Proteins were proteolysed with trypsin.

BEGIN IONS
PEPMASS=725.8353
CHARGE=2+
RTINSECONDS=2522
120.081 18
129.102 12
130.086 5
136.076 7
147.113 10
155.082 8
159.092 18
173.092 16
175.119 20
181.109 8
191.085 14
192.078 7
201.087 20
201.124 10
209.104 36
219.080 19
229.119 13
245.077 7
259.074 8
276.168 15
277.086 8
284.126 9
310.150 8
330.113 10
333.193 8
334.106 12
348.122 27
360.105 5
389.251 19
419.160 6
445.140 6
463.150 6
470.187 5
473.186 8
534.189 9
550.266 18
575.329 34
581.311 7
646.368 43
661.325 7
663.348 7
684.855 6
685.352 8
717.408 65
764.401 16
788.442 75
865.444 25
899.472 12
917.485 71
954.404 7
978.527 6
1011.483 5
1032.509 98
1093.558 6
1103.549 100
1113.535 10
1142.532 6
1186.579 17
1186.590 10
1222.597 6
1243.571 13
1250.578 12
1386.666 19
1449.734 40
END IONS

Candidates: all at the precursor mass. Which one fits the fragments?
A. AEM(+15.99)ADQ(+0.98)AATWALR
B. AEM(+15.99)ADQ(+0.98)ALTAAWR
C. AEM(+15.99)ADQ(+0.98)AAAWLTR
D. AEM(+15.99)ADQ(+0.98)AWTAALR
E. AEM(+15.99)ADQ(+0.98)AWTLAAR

The peptide is AEM(+15.99)ADQ(+0.98)AAAWLTR (C).

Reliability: very strong
Fragment ions:
159.092,immonium W
173.092,a2
175.119,y1
191.085,internal-M(+15.99)A-CO
201.087,b2
219.080,internal-M(+15.99)A
245.077,internal-DQ(+0.98)
259.074,internal-EM(+15.99)-H2O
276.168,y2
277.086,internal-EM(+15.99)
284.126,b3-CH4SO
330.113,b3-H2O
334.106,internal-M(+15.99)AD
348.122,b3
389.251,y3
419.160,b4
463.150,internal-EM(+15.99)AD
470.187,b5-CH4SO
534.189,b5
575.329,y4
646.368,y5
717.408,y6
788.442,y7
899.472,y8-H2O
917.485,y8
1032.509,y9
1103.549,y10
1186.590,y11-CH4SO
1250.578,y11